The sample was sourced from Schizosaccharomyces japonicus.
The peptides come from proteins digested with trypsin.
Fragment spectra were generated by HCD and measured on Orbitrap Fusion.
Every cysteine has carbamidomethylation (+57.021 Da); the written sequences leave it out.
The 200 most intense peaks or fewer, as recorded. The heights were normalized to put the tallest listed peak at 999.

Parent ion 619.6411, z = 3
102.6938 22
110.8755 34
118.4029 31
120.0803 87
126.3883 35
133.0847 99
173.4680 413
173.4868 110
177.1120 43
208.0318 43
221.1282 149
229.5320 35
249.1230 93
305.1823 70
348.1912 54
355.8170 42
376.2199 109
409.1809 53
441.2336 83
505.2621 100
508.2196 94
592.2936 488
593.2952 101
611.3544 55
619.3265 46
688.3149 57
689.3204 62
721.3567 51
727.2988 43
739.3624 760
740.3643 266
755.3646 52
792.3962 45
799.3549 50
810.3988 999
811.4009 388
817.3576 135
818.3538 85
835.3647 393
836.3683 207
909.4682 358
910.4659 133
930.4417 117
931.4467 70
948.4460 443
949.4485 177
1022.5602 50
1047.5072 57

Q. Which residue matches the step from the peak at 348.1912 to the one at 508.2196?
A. For a gap of 160.0284, the match is cysteine (C) with carbamidomethylation, with residue mass 160.0306.

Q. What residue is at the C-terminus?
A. That is lysine (K).

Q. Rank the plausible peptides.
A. TFVCPTEIVAFSEAASK
Assignment confidence: 0.99

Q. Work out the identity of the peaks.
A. 810.3988 y(8); 739.3624 y(7); 592.2936 y(6); 948.4460 b(8); 835.3647 b(7); 811.4009 y(8) isotope; 909.4682 y(9); 740.3643 y(7) isotope; 836.3683 b(7) isotope; 949.4485 b(8) isotope; 221.1282 a(2); 817.3576 b(7)-H2O; 910.4659 y(9) isotope; 930.4417 b(8)-H2O; 376.2199 y(4); 593.2952 y(6) isotope; 505.2621 y(5); 508.2196 b(4); 249.1230 b(2); 120.0803 immonium F; 818.3538 b(7)-H2O isotope; 441.2336 int(PTEI); 305.1823 y(3); 931.4467 b(8)-H2O isotope; 688.3149 b(6)-H2O; 348.1912 b(3); 755.3646 y(14)^2+; 721.3567 y(7)-H2O; 1022.5602 y(10)

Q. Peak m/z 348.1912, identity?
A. Peak m/z 348.1912 -> b(3): the first 3 residues (TFV), charge 1+.

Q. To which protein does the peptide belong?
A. thioredoxin-dependent peroxiredoxin (tpx1, B6K010), residues 45 to 61.

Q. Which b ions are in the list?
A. b2, b3, b4, b7 and b8.